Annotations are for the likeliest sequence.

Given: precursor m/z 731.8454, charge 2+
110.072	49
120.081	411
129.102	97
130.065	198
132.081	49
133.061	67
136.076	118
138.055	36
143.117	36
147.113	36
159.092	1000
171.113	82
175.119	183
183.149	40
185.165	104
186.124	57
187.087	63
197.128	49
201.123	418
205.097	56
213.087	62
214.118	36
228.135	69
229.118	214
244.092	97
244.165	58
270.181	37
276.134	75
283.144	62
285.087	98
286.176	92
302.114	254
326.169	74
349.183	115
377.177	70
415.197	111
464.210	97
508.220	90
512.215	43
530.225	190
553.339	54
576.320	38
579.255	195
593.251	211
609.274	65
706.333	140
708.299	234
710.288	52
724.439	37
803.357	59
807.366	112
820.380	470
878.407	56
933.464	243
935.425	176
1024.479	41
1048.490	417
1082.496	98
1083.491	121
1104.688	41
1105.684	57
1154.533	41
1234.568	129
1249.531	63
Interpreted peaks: 159.092 imm W, 175.119 y1, 201.123 a2, 228.135 internal IN, 229.118 b2, 302.114 internal WD, 349.183 y3, 415.197 b3, 464.210 y4, 512.215 b4-18, 530.225 b4, 593.251 y5, 609.274 y10-17^2, 706.333 y6, 803.357 y7-17, 820.380 y7, 933.464 y8, 1048.490 y9, 1234.568 y10
Assignment: DLWDINIEDSSR
Match probability: 0.99
Could also be: nothing close
Modified residues: none; Calculated mass: 1461.6736 Da; Cleavages seen: 9 of 11; Residues whose order the peaks leave open: D1-L2

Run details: The sample analysed here came from Psylliodes chrysocephalus. Sample conditions: material: whole body, adult females (pool of 4). Peptides were generated by digestion with trypsin. The spectra come from Q Exactive, and fragmentation was by HCD.